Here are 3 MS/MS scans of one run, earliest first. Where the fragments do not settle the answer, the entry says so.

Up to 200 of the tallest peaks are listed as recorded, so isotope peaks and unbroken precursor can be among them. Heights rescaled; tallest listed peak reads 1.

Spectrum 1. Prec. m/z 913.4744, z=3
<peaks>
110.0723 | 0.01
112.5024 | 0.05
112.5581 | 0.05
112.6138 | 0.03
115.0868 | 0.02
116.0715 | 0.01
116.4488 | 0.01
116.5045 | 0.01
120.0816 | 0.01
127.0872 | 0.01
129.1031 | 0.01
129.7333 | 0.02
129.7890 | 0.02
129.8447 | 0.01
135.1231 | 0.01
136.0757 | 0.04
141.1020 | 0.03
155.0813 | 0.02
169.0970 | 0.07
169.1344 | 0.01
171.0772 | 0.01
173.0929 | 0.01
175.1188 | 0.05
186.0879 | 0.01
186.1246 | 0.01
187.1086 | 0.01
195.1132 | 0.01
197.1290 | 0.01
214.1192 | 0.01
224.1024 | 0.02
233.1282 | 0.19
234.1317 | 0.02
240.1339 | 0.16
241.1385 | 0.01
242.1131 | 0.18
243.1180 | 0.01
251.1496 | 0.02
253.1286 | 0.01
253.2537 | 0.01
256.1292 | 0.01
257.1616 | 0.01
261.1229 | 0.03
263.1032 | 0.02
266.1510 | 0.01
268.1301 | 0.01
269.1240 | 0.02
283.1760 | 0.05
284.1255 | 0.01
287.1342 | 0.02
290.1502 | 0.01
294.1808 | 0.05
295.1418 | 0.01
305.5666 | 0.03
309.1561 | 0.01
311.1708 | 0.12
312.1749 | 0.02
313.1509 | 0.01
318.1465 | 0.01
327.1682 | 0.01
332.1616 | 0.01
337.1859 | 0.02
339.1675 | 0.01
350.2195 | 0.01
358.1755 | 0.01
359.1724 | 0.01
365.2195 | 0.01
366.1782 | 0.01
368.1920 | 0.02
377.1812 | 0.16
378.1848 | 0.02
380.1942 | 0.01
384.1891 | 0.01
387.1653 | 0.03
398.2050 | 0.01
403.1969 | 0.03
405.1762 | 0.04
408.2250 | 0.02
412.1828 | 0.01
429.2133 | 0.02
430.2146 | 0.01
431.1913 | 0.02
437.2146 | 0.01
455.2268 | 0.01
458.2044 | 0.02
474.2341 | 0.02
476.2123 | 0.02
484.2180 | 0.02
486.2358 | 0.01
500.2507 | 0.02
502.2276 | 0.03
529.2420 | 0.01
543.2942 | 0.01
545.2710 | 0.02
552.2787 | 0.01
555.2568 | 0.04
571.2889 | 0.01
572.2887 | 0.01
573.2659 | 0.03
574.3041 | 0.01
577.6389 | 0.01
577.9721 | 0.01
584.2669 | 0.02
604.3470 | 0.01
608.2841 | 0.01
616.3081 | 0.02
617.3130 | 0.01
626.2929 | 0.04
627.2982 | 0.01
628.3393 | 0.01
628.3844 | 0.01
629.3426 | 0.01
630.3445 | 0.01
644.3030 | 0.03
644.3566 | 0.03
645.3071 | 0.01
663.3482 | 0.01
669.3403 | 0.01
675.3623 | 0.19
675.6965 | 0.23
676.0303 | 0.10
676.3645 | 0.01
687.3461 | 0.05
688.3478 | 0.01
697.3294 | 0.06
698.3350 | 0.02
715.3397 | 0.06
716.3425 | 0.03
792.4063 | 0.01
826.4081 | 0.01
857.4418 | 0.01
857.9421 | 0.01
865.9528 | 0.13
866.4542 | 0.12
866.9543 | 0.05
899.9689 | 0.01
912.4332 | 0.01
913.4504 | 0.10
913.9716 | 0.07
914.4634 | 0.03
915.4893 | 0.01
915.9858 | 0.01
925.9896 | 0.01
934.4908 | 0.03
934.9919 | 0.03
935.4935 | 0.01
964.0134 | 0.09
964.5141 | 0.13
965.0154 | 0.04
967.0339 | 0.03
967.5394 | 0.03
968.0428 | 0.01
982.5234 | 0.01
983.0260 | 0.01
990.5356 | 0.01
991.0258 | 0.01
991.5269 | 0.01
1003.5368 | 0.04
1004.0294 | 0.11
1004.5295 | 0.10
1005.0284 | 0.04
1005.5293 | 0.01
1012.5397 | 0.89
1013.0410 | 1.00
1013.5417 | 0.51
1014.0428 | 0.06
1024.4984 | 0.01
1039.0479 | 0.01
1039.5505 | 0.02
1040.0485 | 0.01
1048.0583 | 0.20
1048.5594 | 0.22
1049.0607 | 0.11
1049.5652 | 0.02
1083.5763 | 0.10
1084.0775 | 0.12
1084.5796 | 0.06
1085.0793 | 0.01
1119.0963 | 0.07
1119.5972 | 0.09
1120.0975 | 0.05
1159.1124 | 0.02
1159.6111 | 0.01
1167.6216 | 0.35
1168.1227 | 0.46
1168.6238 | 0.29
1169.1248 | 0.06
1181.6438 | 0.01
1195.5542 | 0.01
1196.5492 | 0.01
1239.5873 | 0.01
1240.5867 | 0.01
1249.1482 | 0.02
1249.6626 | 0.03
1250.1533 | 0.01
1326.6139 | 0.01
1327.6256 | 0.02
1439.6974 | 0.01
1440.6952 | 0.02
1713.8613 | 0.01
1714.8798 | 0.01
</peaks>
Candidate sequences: {"SGPYPAAAPPVPASNYPTISRPLVC(cam)R": 0.90}
Formula: C123H192N34O35S | Precursor error: +0.1 ppm | Stretches of unproven order: S1-P3, P12-R21, P22-C25
Peak assignments: 127.0872 is internal-GP-CO, 136.0757 is imm(Y), 141.1020 is internal-PA-CO, 155.0813 is internal-GP, 169.0970 is internal-PA, 169.1344 is internal-PV-CO, 175.1188 is y1+, 195.1132 is internal-PP, 197.1290 is internal-PV, 214.1192 is a3+, 224.1024 is b3-H2O+, 233.1282 is internal-PY-CO, 234.1317 is internal-PY-CO M+1, 240.1339 is internal-PAA, 241.1385 is internal-PAA M+1, 242.1131 is b3+, 243.1180 is b3+ M+1, 256.1292 is internal-PAS, 261.1229 is internal-PY, 266.1510 is internal-APP, 294.1808 is internal-PPV, 311.1708 is internal-PAAA, 312.1749 is internal-PAAA M+1, 318.1465 is internal-GPY, 332.1616 is internal-YPA, 337.1859 is internal-AAPP, 358.1755 is internal-PYP, 365.2195 is internal-APPV, 377.1812 is a4+, 378.1848 is a4+ M+1, 387.1653 is b4-H2O+, 403.1969 is internal-YPAA, 405.1762 is b4+, 408.2250 is internal-PAAAP, 429.2133 is internal-PYPA, 430.2146 is internal-PYPA M+1, 474.2341 is a5+, 476.2123 is internal-NYPT, 484.2180 is b5-H2O+, 500.2507 is internal-PYPAA, 502.2276 is b5+, 545.2710 is a6+, 555.2568 is b6-H2O+, 571.2889 is internal-PYPAAA, 572.2887 is internal-PYPAAA M+1, 573.2659 is b6+, 616.3081 is a7+, 617.3130 is a7+ M+1, 626.2929 is b7-H2O+, 627.2982 is b7-H2O+ M+1, 644.3030 is b7+, 644.3566 is y5+, 645.3071 is b7+ M+1, 687.3461 is a8+, 688.3478 is a8+ M+1, 697.3294 is b8-H2O+, 698.3350 is b8-H2O+ M+1, 715.3397 is b8+, 716.3425 is b8+ M+1, 857.4418 is y15-NH3++, 857.9421 is y15-NH3++ M+1, 865.9528 is y15++, 866.4542 is y15++ M+1, 866.9543 is y15++ M+2, 915.4893 is y16++, 915.9858 is y16++ M+1, 964.0134 is y17++, 964.5141 is y17++ M+1, 965.0154 is y17++ M+2, 1003.5368 is y18-H2O++, 1004.0294 is y18-NH3++, 1004.5295 is y18-NH3++ M+1, 1005.0284 is y18-NH3++ M+2, 1005.5293 is y18-NH3++ M+3, 1012.5397 is y18++, 1013.0410 is y18++ M+1, 1013.5417 is y18++ M+2, 1014.0428 is y18++ M+3, 1039.5505 is y19-NH3++, 1040.0485 is y19-NH3++ M+1, 1048.0583 is y19++, 1048.5594 is y19++ M+1, 1049.0607 is y19++ M+2, 1049.5652 is y19++ M+3, 1083.5763 is y20++, 1084.0775 is y20++ M+1, 1084.5796 is y20++ M+2, 1085.0793 is y20++ M+3, 1119.0963 is y21++, 1119.5972 is y21++ M+1, 1120.0975 is y21++ M+2, 1159.1124 is y22-NH3++, 1159.6111 is y22-NH3++ M+1, 1167.6216 is y22++, 1168.1227 is y22++ M+1, 1168.6238 is y22++ M+2, 1169.1248 is y22++ M+3, 1181.6438 is y10-NH3+, 1249.1482 is y23++, 1713.8613 is y15-NH3+

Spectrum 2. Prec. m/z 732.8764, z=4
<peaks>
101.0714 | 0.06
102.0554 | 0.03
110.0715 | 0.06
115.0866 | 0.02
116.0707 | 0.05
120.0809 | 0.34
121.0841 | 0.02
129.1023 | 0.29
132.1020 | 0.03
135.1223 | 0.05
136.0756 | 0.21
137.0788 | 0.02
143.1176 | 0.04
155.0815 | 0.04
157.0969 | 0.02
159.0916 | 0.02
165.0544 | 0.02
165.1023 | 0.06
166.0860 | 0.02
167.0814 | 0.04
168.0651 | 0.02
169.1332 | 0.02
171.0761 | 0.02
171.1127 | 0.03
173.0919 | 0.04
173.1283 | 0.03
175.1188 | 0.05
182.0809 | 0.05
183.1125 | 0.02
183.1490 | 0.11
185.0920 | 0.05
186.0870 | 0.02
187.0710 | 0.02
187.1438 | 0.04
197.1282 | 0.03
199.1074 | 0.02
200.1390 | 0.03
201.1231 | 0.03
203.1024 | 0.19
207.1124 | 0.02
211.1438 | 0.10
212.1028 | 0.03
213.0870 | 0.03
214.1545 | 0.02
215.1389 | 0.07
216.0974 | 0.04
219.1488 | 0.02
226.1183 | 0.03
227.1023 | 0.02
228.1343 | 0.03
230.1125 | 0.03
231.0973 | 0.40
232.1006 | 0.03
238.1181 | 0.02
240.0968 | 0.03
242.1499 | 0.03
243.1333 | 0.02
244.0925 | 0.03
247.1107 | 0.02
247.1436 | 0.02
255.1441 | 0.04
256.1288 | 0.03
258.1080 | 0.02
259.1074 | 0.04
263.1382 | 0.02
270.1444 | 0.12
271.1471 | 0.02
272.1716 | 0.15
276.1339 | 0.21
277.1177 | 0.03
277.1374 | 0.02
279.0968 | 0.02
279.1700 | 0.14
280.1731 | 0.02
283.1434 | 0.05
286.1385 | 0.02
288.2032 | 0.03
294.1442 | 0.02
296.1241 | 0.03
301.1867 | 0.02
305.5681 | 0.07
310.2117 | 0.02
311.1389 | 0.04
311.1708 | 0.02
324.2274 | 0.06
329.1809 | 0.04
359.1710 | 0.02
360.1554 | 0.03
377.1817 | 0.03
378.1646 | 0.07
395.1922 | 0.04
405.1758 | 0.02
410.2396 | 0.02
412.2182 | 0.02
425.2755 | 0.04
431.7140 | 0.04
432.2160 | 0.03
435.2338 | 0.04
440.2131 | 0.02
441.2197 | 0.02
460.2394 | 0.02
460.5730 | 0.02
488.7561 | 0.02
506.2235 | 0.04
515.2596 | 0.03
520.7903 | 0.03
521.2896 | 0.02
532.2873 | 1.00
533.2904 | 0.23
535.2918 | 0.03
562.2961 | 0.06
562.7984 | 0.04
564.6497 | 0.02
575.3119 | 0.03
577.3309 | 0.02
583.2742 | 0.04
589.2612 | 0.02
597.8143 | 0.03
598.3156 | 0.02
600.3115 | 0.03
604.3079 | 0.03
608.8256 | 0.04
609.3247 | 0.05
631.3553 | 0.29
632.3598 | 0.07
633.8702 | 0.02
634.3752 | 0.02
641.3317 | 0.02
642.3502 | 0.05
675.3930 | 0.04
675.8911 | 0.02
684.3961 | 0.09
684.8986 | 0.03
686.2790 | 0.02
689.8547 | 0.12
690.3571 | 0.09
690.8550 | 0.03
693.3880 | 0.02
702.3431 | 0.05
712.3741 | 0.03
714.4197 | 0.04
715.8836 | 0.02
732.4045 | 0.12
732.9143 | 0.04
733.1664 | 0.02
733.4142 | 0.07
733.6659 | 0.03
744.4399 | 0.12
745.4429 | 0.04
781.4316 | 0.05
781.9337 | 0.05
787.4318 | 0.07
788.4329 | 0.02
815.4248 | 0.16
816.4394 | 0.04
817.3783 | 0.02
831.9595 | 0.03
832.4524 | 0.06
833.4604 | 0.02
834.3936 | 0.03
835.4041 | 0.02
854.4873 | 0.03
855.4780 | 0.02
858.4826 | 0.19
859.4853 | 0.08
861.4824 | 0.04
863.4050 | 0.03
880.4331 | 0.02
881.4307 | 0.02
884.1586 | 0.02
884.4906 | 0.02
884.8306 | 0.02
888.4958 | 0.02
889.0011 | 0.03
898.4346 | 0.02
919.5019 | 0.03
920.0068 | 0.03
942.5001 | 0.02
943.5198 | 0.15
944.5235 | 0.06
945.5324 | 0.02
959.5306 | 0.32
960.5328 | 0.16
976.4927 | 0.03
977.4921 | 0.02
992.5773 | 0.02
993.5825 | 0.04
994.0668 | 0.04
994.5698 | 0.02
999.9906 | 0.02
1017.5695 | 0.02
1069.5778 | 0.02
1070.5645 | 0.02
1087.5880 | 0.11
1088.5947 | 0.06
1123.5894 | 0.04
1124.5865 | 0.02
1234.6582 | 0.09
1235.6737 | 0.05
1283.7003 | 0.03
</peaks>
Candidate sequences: {"ITISKN(deam)DFEDAVTIPSAPTNVHASEIR selected as M+2": 0.75, "ITISKNDFEDAVTIPSAPTNVHASEIR selected as M+3": 0.05}
Deamidation and a 13C precursor both add about 1 Da.
Peak assignments (first sequence): 102.0554 is imm(E), 110.0715 is imm(H), 120.0809 is imm(F), 121.0841 is imm(F) M+1, 175.1188 is y1+, 187.1438 is a2+, 197.1282 is b2-H2O+, 215.1389 is b2+, 288.2032 is y2+, 310.2117 is b3-H2O+, 460.2394 is y13+++, 460.5730 is y13+++ M+1, 562.2961 is y10++, 562.7984 is y10++ M+1, 575.3119 is y5+, 597.8143 is y11++, 598.3156 is y11++ M+1, 641.3317 is y12++, 689.8547 is y13++, 690.3571 is y13++ M+1, 690.8550 is y13++ M+2, 712.3741 is y6+, 880.4331 is b25+++, 1123.5894 is y10+, 1124.5865 is y10+ M+1

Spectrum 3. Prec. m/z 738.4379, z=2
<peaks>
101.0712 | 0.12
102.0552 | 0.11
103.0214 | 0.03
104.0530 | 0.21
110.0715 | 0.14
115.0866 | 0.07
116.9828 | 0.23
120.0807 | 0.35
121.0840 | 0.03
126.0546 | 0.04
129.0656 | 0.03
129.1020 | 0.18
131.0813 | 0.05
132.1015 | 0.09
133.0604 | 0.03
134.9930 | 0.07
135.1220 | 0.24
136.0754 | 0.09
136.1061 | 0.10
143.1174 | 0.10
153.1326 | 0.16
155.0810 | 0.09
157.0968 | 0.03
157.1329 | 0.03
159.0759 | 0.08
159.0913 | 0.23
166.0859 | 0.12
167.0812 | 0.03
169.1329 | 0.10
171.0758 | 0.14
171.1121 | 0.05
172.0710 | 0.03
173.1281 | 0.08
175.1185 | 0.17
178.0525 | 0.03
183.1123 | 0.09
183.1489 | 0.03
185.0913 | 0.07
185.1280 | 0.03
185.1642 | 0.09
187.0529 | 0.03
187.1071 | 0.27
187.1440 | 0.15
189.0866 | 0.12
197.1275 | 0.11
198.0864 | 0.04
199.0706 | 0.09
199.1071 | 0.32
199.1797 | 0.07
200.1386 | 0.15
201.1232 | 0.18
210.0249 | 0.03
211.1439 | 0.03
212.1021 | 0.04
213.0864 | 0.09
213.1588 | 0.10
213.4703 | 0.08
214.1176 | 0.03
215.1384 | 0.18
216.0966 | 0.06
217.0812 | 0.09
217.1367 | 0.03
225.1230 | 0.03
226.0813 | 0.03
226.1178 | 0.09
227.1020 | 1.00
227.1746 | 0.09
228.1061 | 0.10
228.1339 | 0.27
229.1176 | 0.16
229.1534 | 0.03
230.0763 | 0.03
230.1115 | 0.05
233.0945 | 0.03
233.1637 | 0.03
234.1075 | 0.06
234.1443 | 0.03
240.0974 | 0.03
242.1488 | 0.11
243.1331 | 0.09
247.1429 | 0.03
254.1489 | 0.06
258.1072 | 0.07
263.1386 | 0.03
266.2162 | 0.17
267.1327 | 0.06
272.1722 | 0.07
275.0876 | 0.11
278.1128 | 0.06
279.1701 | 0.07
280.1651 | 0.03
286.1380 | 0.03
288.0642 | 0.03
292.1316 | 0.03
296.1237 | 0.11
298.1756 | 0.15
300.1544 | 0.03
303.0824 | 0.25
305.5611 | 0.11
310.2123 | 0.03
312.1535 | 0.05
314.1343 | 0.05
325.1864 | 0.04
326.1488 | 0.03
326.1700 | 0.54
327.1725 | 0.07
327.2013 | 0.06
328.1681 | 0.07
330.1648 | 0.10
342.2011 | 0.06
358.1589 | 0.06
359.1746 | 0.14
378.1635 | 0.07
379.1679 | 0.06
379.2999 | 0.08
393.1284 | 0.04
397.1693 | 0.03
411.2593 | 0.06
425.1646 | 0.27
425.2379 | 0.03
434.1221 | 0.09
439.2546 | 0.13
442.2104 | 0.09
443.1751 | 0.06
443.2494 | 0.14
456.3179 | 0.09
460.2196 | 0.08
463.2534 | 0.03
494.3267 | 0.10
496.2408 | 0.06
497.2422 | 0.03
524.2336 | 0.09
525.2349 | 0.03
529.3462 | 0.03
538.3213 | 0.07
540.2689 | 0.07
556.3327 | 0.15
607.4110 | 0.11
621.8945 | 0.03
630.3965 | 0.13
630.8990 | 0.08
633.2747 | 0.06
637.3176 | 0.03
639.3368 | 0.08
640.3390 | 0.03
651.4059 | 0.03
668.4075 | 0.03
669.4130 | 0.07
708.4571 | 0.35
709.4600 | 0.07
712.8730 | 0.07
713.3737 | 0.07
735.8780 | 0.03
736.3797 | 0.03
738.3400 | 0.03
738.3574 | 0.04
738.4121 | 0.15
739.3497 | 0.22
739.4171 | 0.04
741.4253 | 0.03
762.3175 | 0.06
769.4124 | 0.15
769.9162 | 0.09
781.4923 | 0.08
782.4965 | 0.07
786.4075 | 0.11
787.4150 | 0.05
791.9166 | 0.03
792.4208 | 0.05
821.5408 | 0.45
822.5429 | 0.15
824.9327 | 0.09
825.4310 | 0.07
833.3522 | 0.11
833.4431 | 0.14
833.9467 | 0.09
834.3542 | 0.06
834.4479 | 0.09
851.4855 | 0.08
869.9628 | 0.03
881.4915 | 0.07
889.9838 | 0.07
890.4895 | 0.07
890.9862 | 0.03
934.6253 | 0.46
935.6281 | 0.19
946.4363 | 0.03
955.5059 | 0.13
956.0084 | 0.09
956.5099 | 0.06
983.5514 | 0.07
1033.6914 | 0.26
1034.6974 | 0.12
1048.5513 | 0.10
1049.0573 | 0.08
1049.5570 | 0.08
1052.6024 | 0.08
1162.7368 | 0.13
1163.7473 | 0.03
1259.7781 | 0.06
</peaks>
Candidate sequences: {"ESPEVLLTLDILK(+6)": 0.99}
Formula: C61[13C]6H116N14O22 | Precursor error: +1.5 ppm | Stretches of unproven order: E1-S2
Peak assignments: 102.0552 is a1+, 135.1220 is y1-H2O+, 136.1061 is y1-NH3+, 153.1326 is y1+, 189.0866 is a2+, 199.0706 is b2-H2O+, 217.0812 is b2+, 266.2162 is y2+, 286.1380 is a3+, 296.1237 is b3-H2O+, 312.1535 is internal-TLD-H2O, 314.1343 is b3+, 326.1700 is internal-PEV, 327.1725 is internal-PEV M+1, 330.1648 is internal-TLD, 342.2011 is internal-EVL, 379.2999 is y3+, 425.1646 is b4-H2O+, 439.2546 is internal-PEVL, 443.1751 is b4+, 443.2494 is internal-LTLD, 494.3267 is y4+, 524.2336 is b5-H2O+, 525.2349 is b5-H2O+ M+1, 607.4110 is y5+, 630.3965 is y11++, 630.8990 is y11++ M+1, 637.3176 is b6-H2O+, 708.4571 is y6+, 709.4600 is y6+ M+1, 821.5408 is y7+, 822.5429 is y7+ M+1, 934.6253 is y8+, 935.6281 is y8+ M+1, 1033.6914 is y9+, 1034.6974 is y9+ M+1, 1162.7368 is y10+, 1163.7473 is y10+ M+1, 1259.7781 is y11+

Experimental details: Taxonomy: Mus musculus. Recorded for this sample: treatment: pulsed SILAC heavy lysine diet. The sample was digested using trypsin. The experiment used HCD for fragmentation.